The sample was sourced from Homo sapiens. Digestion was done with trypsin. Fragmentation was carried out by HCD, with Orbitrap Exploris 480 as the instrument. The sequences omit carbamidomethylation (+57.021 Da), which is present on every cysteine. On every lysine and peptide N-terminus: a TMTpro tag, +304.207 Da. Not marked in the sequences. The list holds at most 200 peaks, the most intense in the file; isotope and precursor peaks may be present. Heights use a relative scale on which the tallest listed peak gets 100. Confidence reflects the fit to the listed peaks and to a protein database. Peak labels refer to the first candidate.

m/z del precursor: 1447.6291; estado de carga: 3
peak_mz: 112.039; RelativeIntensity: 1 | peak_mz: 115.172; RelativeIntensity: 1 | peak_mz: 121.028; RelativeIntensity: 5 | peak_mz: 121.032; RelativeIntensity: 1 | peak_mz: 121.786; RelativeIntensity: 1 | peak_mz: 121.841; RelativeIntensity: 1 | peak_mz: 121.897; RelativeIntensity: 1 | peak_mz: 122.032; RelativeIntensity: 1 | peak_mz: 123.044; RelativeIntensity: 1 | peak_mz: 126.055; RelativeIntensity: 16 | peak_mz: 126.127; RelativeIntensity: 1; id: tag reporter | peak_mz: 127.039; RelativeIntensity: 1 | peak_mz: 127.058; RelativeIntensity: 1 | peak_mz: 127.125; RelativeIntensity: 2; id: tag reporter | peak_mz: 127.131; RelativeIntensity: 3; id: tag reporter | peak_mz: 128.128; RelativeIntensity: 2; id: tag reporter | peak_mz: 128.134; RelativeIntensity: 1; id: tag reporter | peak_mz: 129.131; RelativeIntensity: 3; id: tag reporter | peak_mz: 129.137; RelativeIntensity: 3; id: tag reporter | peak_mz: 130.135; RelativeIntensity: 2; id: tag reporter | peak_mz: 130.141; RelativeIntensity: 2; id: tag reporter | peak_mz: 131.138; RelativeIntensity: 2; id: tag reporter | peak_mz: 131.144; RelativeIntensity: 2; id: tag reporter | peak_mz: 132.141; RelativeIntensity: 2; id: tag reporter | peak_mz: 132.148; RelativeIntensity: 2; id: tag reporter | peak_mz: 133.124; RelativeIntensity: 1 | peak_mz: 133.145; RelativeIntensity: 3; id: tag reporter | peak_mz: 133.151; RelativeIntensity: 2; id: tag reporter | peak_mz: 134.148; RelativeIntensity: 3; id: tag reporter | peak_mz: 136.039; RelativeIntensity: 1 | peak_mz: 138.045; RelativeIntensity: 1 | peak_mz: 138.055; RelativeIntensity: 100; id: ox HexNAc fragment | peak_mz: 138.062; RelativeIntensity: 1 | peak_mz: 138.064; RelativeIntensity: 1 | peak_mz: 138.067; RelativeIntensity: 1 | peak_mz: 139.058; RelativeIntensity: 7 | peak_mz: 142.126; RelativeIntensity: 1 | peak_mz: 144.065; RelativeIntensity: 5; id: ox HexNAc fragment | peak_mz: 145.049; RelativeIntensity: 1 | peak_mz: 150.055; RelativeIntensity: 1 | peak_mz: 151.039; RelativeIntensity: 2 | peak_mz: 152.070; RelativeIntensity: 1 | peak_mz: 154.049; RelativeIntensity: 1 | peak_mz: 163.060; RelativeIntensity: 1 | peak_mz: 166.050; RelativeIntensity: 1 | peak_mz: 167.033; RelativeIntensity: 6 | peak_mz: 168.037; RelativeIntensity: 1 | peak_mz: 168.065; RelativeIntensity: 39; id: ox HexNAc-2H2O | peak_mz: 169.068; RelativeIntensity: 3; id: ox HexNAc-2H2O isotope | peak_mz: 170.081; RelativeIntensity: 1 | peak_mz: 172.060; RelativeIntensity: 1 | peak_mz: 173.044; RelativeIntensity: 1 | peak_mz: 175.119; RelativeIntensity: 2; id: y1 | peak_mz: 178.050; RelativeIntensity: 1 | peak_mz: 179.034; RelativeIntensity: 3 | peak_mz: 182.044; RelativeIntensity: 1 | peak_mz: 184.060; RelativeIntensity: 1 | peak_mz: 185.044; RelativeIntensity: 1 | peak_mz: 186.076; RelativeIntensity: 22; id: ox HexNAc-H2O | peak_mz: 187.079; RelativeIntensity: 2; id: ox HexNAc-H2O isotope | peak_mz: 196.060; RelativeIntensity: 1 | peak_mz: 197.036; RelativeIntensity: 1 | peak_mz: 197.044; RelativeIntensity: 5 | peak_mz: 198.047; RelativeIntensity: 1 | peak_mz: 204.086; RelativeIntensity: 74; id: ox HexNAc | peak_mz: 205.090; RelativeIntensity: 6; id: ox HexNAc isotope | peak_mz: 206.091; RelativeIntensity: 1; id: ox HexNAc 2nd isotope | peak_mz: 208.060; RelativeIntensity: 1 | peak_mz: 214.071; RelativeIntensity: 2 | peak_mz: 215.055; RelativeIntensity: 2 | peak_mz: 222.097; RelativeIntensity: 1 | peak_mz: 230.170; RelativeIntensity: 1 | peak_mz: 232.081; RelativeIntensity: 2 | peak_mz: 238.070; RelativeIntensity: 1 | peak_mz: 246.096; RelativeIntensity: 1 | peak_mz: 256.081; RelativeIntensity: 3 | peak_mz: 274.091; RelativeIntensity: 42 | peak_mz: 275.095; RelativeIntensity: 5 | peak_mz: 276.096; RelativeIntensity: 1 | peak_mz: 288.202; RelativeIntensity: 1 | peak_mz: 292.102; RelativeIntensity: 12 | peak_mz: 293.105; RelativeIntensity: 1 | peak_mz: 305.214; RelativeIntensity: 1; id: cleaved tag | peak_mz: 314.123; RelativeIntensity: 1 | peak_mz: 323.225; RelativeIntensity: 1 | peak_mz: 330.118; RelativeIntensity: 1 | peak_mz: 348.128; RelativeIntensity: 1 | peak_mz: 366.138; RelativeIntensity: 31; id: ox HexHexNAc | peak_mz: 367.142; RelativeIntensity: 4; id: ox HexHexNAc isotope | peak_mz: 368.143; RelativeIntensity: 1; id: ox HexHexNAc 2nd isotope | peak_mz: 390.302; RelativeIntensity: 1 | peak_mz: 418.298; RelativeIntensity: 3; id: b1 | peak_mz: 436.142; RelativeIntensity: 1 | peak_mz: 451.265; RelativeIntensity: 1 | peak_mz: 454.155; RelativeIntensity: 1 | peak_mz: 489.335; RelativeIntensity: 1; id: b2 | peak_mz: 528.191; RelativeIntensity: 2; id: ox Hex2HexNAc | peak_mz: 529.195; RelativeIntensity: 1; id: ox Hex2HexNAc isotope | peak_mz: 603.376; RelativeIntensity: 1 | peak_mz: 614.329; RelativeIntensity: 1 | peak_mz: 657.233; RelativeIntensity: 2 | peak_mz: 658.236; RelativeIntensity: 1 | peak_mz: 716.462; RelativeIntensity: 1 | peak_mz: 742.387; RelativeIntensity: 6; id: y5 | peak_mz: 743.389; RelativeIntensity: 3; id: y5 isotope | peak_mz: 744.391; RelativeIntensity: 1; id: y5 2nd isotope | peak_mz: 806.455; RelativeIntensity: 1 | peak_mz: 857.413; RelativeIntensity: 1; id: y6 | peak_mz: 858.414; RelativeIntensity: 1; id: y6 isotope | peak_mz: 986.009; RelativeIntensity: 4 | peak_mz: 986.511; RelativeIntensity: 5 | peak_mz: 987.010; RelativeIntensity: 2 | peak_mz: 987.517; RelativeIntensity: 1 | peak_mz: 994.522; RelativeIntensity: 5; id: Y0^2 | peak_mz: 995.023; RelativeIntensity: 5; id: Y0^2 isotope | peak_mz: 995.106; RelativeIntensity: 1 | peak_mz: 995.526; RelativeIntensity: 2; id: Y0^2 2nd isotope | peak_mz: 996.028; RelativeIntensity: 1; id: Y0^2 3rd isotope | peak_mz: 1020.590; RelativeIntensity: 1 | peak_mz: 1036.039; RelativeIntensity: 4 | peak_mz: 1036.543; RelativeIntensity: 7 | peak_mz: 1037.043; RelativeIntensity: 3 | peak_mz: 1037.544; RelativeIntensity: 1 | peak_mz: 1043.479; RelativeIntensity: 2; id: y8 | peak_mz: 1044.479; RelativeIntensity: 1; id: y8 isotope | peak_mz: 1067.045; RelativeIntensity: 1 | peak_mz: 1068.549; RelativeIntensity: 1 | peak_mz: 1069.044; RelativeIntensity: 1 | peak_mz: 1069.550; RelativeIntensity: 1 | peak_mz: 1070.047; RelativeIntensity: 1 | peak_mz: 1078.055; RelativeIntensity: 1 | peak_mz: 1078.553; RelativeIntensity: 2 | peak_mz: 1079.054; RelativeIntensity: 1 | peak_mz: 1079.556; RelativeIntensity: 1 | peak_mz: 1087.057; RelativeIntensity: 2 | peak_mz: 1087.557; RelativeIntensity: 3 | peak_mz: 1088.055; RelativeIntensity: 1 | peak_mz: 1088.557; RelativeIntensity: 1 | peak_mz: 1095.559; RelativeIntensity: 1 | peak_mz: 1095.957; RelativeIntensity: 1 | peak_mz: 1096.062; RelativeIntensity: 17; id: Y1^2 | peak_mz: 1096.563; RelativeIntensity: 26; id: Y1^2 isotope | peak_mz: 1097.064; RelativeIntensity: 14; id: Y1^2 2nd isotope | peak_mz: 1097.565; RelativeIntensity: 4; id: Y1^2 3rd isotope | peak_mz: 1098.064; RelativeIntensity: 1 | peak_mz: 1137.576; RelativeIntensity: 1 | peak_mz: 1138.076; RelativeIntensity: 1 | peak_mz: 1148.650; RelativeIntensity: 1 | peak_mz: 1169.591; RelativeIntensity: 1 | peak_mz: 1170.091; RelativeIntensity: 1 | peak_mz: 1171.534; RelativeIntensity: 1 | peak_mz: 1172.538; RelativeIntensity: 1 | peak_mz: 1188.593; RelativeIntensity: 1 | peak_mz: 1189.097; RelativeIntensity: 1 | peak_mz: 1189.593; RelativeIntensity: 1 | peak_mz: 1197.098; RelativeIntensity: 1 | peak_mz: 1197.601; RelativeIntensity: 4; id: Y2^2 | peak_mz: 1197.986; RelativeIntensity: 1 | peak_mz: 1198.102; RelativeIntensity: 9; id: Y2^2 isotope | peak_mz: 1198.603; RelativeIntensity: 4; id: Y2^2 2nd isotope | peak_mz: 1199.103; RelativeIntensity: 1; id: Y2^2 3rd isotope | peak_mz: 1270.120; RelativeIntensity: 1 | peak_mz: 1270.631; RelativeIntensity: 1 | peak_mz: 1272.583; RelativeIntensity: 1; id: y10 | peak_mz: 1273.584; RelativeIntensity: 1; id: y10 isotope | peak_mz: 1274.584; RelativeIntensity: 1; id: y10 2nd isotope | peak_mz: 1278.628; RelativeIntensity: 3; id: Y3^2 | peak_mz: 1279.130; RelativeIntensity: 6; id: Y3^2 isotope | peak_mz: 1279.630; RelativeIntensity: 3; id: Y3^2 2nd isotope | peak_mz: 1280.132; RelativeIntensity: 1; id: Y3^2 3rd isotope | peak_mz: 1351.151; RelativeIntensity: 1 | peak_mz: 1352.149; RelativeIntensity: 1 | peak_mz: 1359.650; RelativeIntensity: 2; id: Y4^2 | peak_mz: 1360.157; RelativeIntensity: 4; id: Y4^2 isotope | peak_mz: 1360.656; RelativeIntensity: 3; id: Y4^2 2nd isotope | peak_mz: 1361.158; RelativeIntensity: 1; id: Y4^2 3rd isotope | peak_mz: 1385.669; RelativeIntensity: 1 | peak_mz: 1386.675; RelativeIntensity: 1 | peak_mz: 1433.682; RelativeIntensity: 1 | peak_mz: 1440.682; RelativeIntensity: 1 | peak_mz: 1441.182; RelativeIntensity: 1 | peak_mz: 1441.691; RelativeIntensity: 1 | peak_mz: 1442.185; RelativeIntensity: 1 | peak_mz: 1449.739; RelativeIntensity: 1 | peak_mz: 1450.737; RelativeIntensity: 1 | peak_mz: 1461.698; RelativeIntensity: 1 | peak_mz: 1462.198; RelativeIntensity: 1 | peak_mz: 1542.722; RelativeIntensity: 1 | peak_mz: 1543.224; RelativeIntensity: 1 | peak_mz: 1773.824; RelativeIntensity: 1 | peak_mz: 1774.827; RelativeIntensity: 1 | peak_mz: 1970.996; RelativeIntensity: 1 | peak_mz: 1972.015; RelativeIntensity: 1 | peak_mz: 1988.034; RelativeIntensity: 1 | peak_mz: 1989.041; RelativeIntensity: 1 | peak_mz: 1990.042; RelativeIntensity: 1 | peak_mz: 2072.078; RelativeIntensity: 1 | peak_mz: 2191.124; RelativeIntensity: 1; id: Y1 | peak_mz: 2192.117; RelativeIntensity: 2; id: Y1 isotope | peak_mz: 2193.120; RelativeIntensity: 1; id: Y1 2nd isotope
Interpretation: LANLTQGEDQYYLR, glycosylated (about 2353 Da of glycan, composition uncertain) (prob. 90%)
Measured neutral mass: 4339.865 Da